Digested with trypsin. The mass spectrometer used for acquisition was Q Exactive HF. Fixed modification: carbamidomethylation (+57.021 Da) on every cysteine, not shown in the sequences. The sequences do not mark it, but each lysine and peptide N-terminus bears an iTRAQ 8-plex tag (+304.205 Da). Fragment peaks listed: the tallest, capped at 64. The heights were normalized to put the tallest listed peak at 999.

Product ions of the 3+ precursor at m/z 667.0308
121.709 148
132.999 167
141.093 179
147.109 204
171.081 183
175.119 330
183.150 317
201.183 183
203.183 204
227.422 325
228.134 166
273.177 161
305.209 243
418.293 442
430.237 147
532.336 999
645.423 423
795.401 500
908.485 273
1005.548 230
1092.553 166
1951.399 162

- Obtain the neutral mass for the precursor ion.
  The neutral mass is 1998.071 Da, from (m/z − 1.00728) × 3.

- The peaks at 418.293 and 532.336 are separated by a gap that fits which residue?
  The observed gap, 114.043, agrees with the residue mass of asparagine (N), 114.043.

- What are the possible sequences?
  #1 INLFDSPLETQYVR	secure, 99%

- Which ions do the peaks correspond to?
  532.336: b2 | 795.401: y6 | 418.293: b1 | 645.423: b3 | 175.119: y1 | 908.485: y7 | 1005.548: y8 | 1092.553: y9 | 228.134: int. NL